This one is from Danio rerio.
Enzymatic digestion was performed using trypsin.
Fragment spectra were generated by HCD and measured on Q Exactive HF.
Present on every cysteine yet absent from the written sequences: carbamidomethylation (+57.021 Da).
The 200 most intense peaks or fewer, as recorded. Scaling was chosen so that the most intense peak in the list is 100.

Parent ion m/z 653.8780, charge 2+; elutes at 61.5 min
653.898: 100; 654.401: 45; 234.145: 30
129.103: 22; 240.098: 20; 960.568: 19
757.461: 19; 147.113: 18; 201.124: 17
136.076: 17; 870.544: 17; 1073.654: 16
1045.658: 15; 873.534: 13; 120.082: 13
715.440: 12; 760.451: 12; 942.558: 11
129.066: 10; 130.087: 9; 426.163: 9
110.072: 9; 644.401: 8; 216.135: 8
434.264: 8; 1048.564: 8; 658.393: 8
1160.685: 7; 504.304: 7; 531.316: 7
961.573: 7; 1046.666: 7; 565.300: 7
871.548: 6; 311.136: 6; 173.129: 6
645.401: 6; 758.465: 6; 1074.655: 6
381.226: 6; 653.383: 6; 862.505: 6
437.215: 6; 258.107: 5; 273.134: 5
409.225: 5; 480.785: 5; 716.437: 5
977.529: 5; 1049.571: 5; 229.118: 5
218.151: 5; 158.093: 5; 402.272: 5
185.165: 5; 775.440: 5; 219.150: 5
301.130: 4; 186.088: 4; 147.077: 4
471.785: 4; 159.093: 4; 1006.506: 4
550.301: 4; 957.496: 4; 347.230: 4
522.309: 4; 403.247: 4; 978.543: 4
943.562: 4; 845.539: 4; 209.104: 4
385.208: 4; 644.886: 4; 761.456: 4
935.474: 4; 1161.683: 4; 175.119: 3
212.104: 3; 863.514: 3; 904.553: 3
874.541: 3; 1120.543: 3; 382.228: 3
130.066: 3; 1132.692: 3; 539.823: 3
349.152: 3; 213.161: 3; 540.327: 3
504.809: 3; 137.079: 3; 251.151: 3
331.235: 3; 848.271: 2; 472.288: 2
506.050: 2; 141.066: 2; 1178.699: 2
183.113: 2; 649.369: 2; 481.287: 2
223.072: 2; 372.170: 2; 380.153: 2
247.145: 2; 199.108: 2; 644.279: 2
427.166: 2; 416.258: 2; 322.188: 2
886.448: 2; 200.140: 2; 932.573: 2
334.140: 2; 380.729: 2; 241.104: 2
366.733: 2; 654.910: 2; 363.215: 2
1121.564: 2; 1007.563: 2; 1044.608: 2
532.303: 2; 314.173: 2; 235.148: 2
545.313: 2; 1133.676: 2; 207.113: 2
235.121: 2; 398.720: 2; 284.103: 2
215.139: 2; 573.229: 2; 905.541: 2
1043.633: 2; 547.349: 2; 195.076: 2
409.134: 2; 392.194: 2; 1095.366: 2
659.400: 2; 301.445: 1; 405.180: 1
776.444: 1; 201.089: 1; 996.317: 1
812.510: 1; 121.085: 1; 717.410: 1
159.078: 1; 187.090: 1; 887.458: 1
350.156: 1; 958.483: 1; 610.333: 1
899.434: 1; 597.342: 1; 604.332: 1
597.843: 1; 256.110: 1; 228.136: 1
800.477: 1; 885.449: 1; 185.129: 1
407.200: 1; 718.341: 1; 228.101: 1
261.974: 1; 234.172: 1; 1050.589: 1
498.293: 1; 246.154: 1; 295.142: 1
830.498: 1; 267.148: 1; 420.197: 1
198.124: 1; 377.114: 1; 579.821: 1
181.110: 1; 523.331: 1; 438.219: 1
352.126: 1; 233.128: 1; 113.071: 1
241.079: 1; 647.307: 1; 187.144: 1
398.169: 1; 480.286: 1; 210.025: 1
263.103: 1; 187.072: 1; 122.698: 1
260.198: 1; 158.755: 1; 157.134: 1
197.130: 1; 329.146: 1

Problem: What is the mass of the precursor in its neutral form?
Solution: 1305.741 Da [(m/z − 1.00728) × 2].

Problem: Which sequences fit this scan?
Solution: LDAHLVLEQLR (confident, 99%)

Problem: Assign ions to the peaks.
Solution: 175.119 = y1 | 416.258 = y3 | 545.313 = y4 | 658.393 = y5 | 757.461 = y6 | 870.544 = y7 | 504.304 = y8++ | 539.823 = y9++ | 597.342 = y10++ | 229.118 = b2 | 437.215 = b4 | 550.301 = b5 | 649.369 = b6 | 158.093 = y1-NH3 | 531.316 = y9-NH3++ | 201.124 = a2 | 110.072 = immonium H | 438.219 = b4 13C | 504.809 = y8++ 13C | 540.327 = y9++ 13C | 597.843 = y10++ 13C | 659.400 = y5 13C | 758.465 = y6 13C | 871.548 = y7 13C
Further peaks fit a co-eluting peptide: FVRPFLISISK, charge 2, m/z 653.90; its peaks: 147.113 = y1 | 234.145 = y2 | 247.145 = b2 | 347.230 = y3 | 403.247 = b3 | 434.264 = y4 | 547.349 = y5 | 760.451 = b6 | 873.534 = b7 | 904.553 = y8 | 960.568 = b8 | 1073.654 = b9 | 1160.685 = b10